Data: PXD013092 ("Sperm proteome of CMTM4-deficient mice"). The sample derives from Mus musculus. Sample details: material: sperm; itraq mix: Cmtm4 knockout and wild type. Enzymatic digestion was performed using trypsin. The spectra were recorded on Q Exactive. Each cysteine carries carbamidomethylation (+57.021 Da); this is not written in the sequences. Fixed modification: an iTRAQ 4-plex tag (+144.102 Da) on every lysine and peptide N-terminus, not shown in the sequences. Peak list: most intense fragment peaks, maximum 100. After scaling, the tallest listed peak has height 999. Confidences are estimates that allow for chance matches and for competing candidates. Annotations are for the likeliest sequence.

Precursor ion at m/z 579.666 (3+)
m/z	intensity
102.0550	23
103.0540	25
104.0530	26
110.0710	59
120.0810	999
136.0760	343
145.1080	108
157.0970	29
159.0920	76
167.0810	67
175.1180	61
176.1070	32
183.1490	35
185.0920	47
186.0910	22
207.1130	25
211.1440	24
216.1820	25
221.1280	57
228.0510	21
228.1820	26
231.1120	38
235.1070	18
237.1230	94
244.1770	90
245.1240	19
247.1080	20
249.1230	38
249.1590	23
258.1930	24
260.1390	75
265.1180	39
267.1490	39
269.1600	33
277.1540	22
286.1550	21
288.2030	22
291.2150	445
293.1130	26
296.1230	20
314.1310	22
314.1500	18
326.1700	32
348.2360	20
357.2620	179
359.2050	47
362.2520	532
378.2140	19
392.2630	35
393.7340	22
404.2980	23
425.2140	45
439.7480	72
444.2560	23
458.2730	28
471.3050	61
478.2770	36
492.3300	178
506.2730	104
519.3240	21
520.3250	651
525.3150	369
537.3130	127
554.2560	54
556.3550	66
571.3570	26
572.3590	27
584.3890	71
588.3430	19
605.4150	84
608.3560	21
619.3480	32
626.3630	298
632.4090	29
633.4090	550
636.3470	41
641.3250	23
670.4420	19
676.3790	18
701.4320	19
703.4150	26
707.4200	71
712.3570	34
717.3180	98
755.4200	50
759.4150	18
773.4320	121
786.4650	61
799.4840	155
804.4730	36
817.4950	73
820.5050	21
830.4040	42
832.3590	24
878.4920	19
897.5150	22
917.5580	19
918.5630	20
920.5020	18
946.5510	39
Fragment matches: 120.0810 is Imm-F, 136.0760 is Imm-Y, 145.1080 is tag ion, 157.0970 is internal PS-28, 167.0810 is internal PS-18, 183.1490 is internal LP-28, 185.0920 is internal PS, 207.1130 is internal SF-28, 211.1440 is internal LP, 216.1820 is a1, 221.1280 is internal FT-28, 231.1120 is internal FT-18, 235.1070 is internal SF, 237.1230 is internal TY-28, 244.1770 is b1, 247.1080 is internal TY-18, 249.1230 is internal FT, 249.1590 is internal LY-28, 265.1180 is internal TY, 277.1540 is internal LY, 291.2150 is y1, 357.2620 is b2, 362.2520 is y2, 378.2140 is y5-18^2+, 492.3300 is a3, 520.3250 is b3, 525.3150 is y3, 605.4150 is a4, 608.3560 is y4-18, 626.3630 is y4, 633.4090 is b4, 755.4200 is y5-18, 773.4320 is y5, 799.4840 is b6-18, 817.4950 is b6, 920.5020 is y6, 946.5510 is b7-18
Best hit: VLYLPSFFTYAK (99%)
Mods: only the fixed ones; Molecular formula: C82[13C]6H129N15[15N]2O19; Explained intensity: 72%; Bond coverage: 10 of 11; Protein match: Mitochondrial carrier homolog 1 (Mtch1, Q791T5); Residues: 126-137; Organism: Mus musculus